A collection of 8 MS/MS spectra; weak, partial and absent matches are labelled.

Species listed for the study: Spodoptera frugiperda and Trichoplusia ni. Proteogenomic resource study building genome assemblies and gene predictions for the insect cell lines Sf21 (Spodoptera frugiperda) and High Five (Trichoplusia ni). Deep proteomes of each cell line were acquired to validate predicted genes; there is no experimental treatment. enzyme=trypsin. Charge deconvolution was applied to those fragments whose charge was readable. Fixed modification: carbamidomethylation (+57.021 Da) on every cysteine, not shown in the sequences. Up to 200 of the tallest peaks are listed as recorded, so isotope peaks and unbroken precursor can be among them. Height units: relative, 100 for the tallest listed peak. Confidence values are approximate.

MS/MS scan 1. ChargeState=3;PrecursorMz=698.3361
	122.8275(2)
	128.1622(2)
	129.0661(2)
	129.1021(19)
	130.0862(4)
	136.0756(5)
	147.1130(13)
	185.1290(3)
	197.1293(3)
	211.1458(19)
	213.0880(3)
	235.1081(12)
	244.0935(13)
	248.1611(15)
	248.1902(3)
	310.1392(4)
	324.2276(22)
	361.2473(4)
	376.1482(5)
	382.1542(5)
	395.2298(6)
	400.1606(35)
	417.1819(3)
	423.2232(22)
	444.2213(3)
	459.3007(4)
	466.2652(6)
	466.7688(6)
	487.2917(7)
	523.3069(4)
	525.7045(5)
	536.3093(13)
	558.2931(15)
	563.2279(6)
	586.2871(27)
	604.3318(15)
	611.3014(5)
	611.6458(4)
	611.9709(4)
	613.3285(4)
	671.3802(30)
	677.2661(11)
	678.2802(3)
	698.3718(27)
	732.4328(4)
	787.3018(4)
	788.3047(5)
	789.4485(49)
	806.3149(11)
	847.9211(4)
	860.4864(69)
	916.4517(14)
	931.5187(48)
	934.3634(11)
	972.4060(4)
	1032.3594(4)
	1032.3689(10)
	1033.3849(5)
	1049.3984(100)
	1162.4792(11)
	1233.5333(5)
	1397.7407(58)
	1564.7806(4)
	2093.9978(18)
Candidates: {"DFHYNEQDLAAGKNEITK": "99%"}
Identified fragments: y1 +K = 147.1130, y2 +T = 248.1611, y3 +I = 361.2473, y5 +NE = 604.3318, y6 +K = 732.4328, y7 +G = 789.4485, y7++ = 395.2298, y8 +A = 860.4864, y9 +A = 931.5187, y9++ = 466.2652, b3 +DFH = 400.1606, b4 +Y = 563.2279, b5 +N = 677.2661, b6 +E = 806.3149, b7 +Q = 934.3634, b8 +D = 1049.3984, b9 +L = 1162.4792, b10 +A = 1233.5333, y1-H2O = 129.1021, y1-NH3 = 130.0862, b3-H2O = 382.1542, b6-H2O = 788.3047, b8-NH3 = 1032.3689, a2 = 235.1081, int(AG) = 129.0661, int(LA) = 185.1290, int(NE) = 244.0935, imm. Y = 136.0756, y9++ isotope = 466.7688

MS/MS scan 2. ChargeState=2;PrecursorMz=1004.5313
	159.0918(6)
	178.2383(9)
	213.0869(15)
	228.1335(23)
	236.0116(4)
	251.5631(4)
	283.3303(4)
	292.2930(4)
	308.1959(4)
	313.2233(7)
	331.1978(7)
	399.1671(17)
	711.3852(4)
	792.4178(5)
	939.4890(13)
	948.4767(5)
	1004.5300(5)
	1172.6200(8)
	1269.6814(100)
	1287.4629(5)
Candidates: {"IGGLPDWPPLENLQFPSK": "60%"}
Identified fragments: y3 +PSK = 331.1978, y10 = 1172.6200, y11 +P = 1269.6814, b3 +IGG = 228.1335, y17-NH3++ = 939.4890, precursor++ = 1004.5300, int(PD) = 213.0869, int(PPL) = 308.1959, int(PDW) = 399.1671, imm. W = 159.0918

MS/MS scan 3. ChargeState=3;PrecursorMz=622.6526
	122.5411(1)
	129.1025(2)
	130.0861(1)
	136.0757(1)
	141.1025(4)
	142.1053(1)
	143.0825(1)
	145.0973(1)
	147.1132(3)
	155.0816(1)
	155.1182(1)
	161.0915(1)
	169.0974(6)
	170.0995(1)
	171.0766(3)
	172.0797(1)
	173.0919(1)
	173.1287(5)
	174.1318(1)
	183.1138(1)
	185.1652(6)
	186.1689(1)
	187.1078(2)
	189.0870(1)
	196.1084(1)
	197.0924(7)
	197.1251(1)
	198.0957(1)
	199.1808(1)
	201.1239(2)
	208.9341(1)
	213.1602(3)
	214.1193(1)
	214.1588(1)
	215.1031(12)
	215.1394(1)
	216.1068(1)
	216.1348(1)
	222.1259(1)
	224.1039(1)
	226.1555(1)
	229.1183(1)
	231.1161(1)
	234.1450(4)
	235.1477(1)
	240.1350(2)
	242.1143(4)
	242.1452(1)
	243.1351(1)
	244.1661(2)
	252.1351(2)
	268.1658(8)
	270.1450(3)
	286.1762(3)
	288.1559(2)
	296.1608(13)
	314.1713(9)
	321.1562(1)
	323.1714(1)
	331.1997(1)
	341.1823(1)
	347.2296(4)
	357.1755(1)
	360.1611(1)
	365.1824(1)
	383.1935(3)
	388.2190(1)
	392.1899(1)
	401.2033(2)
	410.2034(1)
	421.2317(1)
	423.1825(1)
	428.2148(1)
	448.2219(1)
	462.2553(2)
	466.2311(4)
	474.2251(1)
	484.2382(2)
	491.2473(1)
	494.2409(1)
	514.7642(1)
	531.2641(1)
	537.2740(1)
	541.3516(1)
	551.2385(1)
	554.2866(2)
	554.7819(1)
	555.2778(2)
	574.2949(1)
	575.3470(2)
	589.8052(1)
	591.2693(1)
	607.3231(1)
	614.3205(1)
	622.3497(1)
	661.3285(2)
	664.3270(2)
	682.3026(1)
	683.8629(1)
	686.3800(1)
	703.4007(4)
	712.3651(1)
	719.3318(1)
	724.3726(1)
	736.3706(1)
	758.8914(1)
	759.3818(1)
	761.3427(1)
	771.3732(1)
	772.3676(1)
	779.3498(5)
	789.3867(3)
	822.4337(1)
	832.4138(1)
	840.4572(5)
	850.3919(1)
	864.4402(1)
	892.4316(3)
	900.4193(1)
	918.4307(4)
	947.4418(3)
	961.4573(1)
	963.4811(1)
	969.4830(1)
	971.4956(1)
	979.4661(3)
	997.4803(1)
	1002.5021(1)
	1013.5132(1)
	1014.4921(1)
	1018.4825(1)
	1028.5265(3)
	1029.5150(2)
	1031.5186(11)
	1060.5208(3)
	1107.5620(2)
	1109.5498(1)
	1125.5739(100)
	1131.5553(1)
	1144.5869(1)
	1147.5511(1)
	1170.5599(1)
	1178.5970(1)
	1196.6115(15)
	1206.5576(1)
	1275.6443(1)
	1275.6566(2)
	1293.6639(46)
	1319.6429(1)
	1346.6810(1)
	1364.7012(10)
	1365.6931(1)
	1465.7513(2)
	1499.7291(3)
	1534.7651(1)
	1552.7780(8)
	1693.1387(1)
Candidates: {"(ac)-ATVSTAPAPGMHQIDLSK": "99%"}
Identified fragments: y1 +K = 147.1132, y2 +S = 234.1450, y3 +L = 347.2296, y4 +D = 462.2553, y6 +QI = 703.4007, y7 +H = 840.4572, y8 +M = 971.4956, y9 +G = 1028.5265, y9++ = 514.7642, y10 +P = 1125.5739, y11 +A = 1196.6115, y12 +P = 1293.6639, y13 +A = 1364.7012, y14 +T = 1465.7513, y15 +S = 1552.7780, b2 +(ac)-AT = 215.1031, b3 +V = 314.1713, b4 +S = 401.2033, y1-H2O = 129.1025, y1-NH3 = 130.0861, y2-H2O = 216.1348, y10-H2O = 1107.5620, y10-H2O++ = 554.2866, y11-H2O = 1178.5970, y11-H2O++ = 589.8052, y12-H2O = 1275.6566, y13-H2O = 1346.6810, y14-H2O++ = 724.3726, y15-H2O = 1534.7651, b2-H2O = 197.0924, b3-H2O = 296.1608, b4-H2O = 383.1935, b5-H2O = 484.2382, b6-H2O = 555.2778, a2 = 187.1078, a3 = 286.1762, int(AP-CO) = 141.1025, int(TA-CO) = 145.0973, int(PG) = 155.0816, int(ST-CO) = 161.0915, int(AP) = 169.0974, int(ST-H2O) = 171.0766, int(TA) = 173.0919, int(TV-CO) = 173.1287, int(TV-H2O) = 183.1138, int(ST) = 189.0870, int(TV) = 201.1239, int(ID) = 229.1183, int(APA) = 240.1350, int(TAP-H2O) = 252.1351, int(TAP) = 270.1450, int(TVS) = 288.1559, int(PAPG) = 323.1714, int(TAPA) = 341.1823, int(QID) = 357.1755, int(PGMH) = 423.1825, int(PGMHQ) = 551.2385, int(PAPGMH) = 591.2693, int(PGMHQI) = 664.3270, int(AP-CO) isotope = 142.1053, int(AP) isotope = 170.0995, int(ST-H2O) isotope = 172.0797, int(TV-CO) isotope = 174.1318, b2-H2O isotope = 198.0957, b2 isotope = 216.1068, y2 isotope = 235.1477, y13 isotope = 1365.6931

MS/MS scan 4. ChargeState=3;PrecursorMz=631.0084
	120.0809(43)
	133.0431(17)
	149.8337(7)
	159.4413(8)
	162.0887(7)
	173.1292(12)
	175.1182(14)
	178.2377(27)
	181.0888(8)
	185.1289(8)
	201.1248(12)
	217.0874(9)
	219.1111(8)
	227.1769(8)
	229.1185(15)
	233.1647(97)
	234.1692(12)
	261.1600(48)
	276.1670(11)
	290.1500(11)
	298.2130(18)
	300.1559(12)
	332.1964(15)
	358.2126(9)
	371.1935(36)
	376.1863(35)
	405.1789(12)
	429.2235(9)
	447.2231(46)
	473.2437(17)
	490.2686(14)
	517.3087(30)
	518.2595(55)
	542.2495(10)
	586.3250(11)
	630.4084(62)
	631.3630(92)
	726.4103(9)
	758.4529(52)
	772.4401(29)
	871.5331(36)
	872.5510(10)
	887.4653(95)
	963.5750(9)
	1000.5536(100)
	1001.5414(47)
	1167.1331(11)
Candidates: {"SLCPTFTNVLQLLQTR": "90%"}
Identified fragments: y1 +R = 175.1182, y2 +T = 276.1670, y4 +LQ = 517.3087, y6 +QL = 758.4529, y7 +L = 871.5331, b2 +SL = 201.1248, a2 = 173.1292, imm. F = 120.0809, imm. C(cam) = 133.0431

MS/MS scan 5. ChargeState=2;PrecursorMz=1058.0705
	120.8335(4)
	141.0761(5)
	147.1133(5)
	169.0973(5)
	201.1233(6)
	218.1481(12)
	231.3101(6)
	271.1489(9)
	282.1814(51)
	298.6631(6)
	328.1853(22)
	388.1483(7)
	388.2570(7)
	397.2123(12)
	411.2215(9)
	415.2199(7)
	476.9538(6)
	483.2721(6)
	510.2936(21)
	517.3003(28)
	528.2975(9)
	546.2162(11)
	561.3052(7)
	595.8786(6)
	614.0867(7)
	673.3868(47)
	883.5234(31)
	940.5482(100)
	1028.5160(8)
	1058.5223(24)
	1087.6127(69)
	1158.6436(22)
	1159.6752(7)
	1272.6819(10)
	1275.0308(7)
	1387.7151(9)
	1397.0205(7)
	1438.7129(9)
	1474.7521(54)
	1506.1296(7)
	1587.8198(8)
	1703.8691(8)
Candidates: {"LSVLDLSDNAFGPIGVEGLAK": "98%"}
Identified fragments: y1 +K = 147.1133, y2 +A = 218.1481, y4 +GL = 388.2570, y5 +E = 517.3003, y7 +GV = 673.3868, y9 +PI = 883.5234, y10 +G = 940.5482, y11 +F = 1087.6127, y12 +A = 1158.6436, y13 +N = 1272.6819, y14 +D = 1387.7151, y15 +S = 1474.7521, y16 +L = 1587.8198, b2 +LS = 201.1233, b5 +VLD = 528.2975, b10 = 1028.5160, b3-H2O = 282.1814, b5-H2O = 510.2936, int(VLD) = 328.1853, int(SDNA) = 388.1483, int(SVLD) = 415.2199

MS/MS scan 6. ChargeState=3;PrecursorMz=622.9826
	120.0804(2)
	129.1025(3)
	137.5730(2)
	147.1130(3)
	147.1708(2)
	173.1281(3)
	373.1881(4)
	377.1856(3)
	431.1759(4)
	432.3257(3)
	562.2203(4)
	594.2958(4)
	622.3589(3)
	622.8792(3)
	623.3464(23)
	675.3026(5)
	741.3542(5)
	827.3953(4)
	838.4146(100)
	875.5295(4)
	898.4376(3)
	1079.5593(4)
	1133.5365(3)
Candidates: {"MDDTVILGALPFQSMTK": "90%"}
Identified fragments: y1 +K = 147.1130, y5 = 594.2958, y6 +F = 741.3542, y7 +P = 838.4146, y10 +GAL = 1079.5593, b5 = 562.2203, b6 +I = 675.3026, y1-H2O = 129.1025, b8-H2O = 827.3953, b9-H2O = 898.4376, int(PFQ) = 373.1881, int(DDTV) = 431.1759, imm. F = 120.0804

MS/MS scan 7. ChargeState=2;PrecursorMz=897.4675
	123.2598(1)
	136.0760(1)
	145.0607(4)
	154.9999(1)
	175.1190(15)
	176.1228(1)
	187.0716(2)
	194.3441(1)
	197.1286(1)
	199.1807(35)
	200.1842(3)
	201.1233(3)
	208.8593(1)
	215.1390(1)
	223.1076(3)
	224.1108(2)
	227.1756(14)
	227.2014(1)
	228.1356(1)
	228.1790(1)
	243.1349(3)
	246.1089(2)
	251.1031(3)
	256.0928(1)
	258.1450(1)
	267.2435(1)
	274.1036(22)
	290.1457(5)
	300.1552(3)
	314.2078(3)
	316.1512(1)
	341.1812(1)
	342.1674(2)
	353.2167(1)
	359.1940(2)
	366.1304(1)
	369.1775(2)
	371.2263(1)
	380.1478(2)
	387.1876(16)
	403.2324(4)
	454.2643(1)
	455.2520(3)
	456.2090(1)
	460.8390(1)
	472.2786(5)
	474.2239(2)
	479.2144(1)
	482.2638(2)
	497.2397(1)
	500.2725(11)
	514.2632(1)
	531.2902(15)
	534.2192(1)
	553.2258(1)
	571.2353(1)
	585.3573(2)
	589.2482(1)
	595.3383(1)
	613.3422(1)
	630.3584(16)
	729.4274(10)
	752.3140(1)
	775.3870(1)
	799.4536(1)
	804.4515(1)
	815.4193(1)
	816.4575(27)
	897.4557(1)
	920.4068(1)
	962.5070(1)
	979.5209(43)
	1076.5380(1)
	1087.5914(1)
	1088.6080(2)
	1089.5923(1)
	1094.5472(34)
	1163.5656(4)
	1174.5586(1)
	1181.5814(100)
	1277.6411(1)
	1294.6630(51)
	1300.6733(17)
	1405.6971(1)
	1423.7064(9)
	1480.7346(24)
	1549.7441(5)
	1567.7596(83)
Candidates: {"LISGELSDYSVVQIDR": "99%"}
Identified fragments: y1 +R = 175.1190, y2 +D = 290.1457, y3 +I = 403.2324, y4 +Q = 531.2902, y5 +V = 630.3584, y6 +V = 729.4274, y7 +S = 816.4575, y8 +Y = 979.5209, y9 +D = 1094.5472, y10 +S = 1181.5814, y11 +L = 1294.6630, y12 +E = 1423.7064, y13 +G = 1480.7346, y14 +S = 1567.7596, b2 +LI = 227.1756, b3 +S = 314.2078, b4 +G = 371.2263, b5 +E = 500.2725, b8 +LSD = 815.4193, y4-NH3 = 514.2632, y9-H2O = 1076.5380, y10-H2O = 1163.5656, y11-NH3 = 1277.6411, y12-H2O = 1405.6971, y14-H2O = 1549.7441, b4-H2O = 353.2167, b5-H2O = 482.2638, a2 = 199.1807, a5 = 472.2786, int(SG) = 145.0607, int(GE) = 187.0716, int(IS) = 201.1233, int(EL-CO) = 215.1390, int(YS-CO) = 223.1076, int(VQ) = 228.1356, int(EL) = 243.1349, int(YS) = 251.1031, int(SGE-H2O) = 256.0928, int(ISG) = 258.1450, int(SGE) = 274.1036, int(GEL) = 300.1552, int(LSD) = 316.1512, int(SDY) = 366.1304, int(ISGE) = 387.1876, int(LSDY) = 479.2144, imm. Y = 136.0760, y1 isotope = 176.1228, a2 isotope = 200.1842, b2 isotope = 228.1790

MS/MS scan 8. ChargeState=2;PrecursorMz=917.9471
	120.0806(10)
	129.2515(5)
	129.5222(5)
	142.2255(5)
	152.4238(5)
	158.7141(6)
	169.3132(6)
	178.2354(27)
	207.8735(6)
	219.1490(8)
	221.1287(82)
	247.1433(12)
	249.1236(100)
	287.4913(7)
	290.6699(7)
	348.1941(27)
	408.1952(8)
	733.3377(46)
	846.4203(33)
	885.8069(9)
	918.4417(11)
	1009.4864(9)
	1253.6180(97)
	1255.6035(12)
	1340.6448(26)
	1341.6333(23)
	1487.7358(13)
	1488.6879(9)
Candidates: {"TFVFSPFYLGGVDEEK": "90%"}
Identified fragments: y7 = 733.3377, y8 +L = 846.4203, y9 +Y = 1009.4864, y11 +PF = 1253.6180, y12 +S = 1340.6448, b2 +TF = 249.1236, b3 +V = 348.1941, a2 = 221.1287, int(FV-CO) = 219.1490, int(FV) = 247.1433, int(PFY) = 408.1952, imm. F = 120.0806